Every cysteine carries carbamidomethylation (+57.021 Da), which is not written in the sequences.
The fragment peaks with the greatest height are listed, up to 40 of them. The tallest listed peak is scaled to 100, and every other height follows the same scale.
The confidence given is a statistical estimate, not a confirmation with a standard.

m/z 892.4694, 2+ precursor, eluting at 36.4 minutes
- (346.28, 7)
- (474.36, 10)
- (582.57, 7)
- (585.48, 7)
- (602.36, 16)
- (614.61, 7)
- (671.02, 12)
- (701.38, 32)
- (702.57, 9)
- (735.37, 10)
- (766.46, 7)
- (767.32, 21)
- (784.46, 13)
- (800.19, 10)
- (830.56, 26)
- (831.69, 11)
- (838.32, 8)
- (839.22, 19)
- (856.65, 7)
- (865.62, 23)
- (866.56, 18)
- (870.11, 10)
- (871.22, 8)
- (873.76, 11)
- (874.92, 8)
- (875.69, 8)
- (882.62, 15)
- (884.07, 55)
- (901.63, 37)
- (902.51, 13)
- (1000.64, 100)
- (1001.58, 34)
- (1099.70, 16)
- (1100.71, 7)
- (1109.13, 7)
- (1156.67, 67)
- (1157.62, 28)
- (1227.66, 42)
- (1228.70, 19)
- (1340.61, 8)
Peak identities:
- 346.28: y3
- 474.36: y4
- 585.48: y5-NH3
- 602.36: y5
- 614.61: y12^2+
- 671.02: y13^2+
- 701.38: y6
- 702.57: y6 isotope
- 735.37: y14^2+
- 766.46: b8-H2O
- 784.46: b8
- 800.19: y15^2+
- 830.56: y7
- 831.69: y7 isotope
- 901.63: y8
- 902.51: y8 isotope
- 1000.64: y9
- 1001.58: y9 isotope
- 1099.70: y10
- 1100.71: y10 isotope
- 1156.67: y11
- 1157.62: y11 isotope
- 1227.66: y12
- 1228.70: y12 isotope
Assignment: ANEELAGVVAEVQKNGR
Assignment confidence: 99%
Molecular formula: C74H126N24O27; Calculated mass: 1782.9224 Da; Precursor error: +1.0 ppm; Matched intensity: 70%; Cleavages seen: 13 of 16; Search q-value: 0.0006; Protein match: Arginase-1 (Arg1, Q61176); Taxon: Mus musculus; Order taken from the database: A1-N2, N15-R17

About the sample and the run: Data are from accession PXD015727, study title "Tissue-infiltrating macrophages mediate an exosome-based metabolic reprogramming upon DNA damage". Organism: Mus musculus. Sample conditions: run type: fraction series; material: bone marrow-derived macrophage conditioned medium; medium: serum-free medium; time: 24 hours culture; extract: SDS-PAGE gel slices, in-gel trypsin digest. The sample was digested using trypsin. Measurements were performed with LTQ Orbitrap as the instrument. Low-resolution MS/MS; allow 0.5 m/z on fragment masses.